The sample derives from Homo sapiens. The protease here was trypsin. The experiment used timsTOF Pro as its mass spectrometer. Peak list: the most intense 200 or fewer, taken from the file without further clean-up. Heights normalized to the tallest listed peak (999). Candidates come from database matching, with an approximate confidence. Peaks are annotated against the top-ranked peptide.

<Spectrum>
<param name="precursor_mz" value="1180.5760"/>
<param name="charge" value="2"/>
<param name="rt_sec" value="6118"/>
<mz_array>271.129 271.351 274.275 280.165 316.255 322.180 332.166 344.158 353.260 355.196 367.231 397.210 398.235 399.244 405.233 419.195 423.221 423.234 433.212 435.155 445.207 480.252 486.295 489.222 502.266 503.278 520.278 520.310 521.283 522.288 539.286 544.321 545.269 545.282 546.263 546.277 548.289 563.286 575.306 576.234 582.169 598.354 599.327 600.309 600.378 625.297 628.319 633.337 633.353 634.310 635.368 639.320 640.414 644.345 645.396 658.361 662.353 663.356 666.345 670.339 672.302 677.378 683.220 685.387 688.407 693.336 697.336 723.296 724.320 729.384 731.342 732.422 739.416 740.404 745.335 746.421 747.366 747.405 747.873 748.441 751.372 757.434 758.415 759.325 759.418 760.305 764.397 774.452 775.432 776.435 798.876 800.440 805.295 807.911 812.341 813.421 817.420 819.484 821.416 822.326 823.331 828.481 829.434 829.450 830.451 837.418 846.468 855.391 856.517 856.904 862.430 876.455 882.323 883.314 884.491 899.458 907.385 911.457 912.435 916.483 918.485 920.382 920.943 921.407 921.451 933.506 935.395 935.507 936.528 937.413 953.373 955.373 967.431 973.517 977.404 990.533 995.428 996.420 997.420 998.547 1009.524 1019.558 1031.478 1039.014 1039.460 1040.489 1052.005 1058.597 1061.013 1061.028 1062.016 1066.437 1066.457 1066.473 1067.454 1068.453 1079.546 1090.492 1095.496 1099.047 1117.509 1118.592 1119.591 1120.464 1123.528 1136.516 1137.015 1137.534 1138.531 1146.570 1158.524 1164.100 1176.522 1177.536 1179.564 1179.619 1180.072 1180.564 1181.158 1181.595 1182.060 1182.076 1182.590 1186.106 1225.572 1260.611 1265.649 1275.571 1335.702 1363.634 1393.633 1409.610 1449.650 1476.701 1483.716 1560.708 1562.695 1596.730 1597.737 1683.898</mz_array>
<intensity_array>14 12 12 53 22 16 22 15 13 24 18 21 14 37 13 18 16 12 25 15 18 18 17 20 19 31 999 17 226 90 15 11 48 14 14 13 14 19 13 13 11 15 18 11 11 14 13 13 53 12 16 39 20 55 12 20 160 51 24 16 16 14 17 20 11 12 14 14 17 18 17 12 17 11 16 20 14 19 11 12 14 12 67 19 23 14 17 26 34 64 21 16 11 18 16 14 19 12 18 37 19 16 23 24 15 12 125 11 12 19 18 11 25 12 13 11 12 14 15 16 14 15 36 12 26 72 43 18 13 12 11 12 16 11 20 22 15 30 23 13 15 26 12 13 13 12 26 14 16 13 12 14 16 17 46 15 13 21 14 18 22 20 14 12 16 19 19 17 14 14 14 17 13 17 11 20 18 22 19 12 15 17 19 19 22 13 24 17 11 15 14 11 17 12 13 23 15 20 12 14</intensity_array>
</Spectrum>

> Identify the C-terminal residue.
Residue: phenylalanine (F).

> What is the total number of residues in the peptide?
Peptide length = 22 residues.

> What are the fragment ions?
322.18 [y3]; 423.22 [y4]; 520.28 [y5]; 633.35 [y6]; 764.40 [y7]; 1095.50 [y10]; 563.29 [b5]; 662.35 [b6]; 775.43 [b7]; 846.47 [b8]; 933.51 [b9]; 990.53 [b10]; 1118.59 [b11]; 1265.65 [b12]; 1596.73 [b15]; 502.27 [y5-H2O]; 332.17 [b3-H2O]; 545.27 [b5-H2O]; 546.26 [b5-NH3]; 644.35 [b6-H2O]; 757.43 [b7-H2O]; 758.42 [b7-NH3]; 829.45 [b8-NH3]; 916.48 [b9-NH3]; 973.52 [b10-NH3]; 344.16 [ASGQ internal]; 355.20 [PTVG internal]; 521.28 [y5 iso1]; 522.29 [y5 iso2]; 546.28 [b5-H2O iso1]; 663.36 [b6 iso1]; 759.42 [b7-NH3 iso1]; 830.45 [b8-NH3 iso1]; 1119.59 [b11 iso1]; 1597.74 [b15 iso1]

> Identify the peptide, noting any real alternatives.
TTFVNVIASGQFSEDMIPTVGF, 99%

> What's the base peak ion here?
Ion: y5. m/z: 520.278. Corresponds to the last 5 residues (PTVGF), charge 1+.

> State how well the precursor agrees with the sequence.
m/z calculated: 1180.5776. Resulting error: -1.3 ppm.